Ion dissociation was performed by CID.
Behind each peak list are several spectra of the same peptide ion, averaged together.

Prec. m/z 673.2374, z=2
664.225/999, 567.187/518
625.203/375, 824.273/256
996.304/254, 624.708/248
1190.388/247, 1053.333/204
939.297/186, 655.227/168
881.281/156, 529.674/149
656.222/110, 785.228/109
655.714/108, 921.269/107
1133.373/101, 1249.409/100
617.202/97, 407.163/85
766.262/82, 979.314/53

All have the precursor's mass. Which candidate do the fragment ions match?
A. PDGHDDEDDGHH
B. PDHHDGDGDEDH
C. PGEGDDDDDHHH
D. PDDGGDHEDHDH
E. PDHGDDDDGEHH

A. b and y ions matched to peaks: 11 for A, 5 for B, 3 for C, 4 for D and 9 for E.

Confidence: 0.99
Fragment annotation:
407.163  b4
529.674  y9-H2O^2
567.187  y10^2
624.708  y11^2
625.203  y11^2 13C
664.225  parent-H2O^2
766.262  b7
824.273  y7
881.281  b8
921.269  y8-H2O
939.297  y8
996.304  b9
1053.333  b10
1133.373  y10
1190.388  b11